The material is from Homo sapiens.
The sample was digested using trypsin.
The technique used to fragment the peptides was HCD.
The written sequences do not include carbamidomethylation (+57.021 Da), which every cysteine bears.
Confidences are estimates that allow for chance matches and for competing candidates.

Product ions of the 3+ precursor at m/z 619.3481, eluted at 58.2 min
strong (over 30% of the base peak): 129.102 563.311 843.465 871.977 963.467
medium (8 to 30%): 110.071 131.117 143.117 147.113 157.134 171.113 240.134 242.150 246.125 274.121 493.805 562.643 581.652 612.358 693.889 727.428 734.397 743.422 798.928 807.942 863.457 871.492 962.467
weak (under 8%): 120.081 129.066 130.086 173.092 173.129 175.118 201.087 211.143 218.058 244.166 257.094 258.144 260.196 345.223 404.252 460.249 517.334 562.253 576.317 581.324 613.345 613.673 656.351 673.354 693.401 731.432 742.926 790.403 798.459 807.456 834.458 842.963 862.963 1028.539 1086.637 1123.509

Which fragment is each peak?
147.113 [y1] | 404.252 [y3] | 517.334 [y4] | 731.432 [y6] | 1086.637 [y9] | 612.358 [y10 2+] | 693.889 [y11 2+] | 743.422 [y12 2+] | 807.942 [y13 2+] | 843.465 [y14 2+] | 562.643 [y14 3+] | 871.977 [y15 2+] | 581.652 [y15 3+] | 171.113 [b2] | 242.150 [b3] | 563.311 [b10 2+] | 129.102 [y1-H2O] | 130.086 [y1-NH3] | 258.144 [y2-H2O] | 834.458 [y14-H2O 2+] | 862.963 [y15-H2O 2+] | 863.457 [y15-NH3 2+] | 143.117 [a2] | 613.345 [precursor-H2O 3+] | 613.673 [precursor-NH3 3+] | 129.066 [int. GA] | 173.092 [int. AE-CO] | 201.087 [int. AE] | 110.071 [Imm-H]

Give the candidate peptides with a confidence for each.
* IGAEVYHNLKN(deam)VIKEK: 0.90
* IGAEVYHN(deam)LKNVIKEK: 0.10
Positional isomers that this scan does not fully resolve.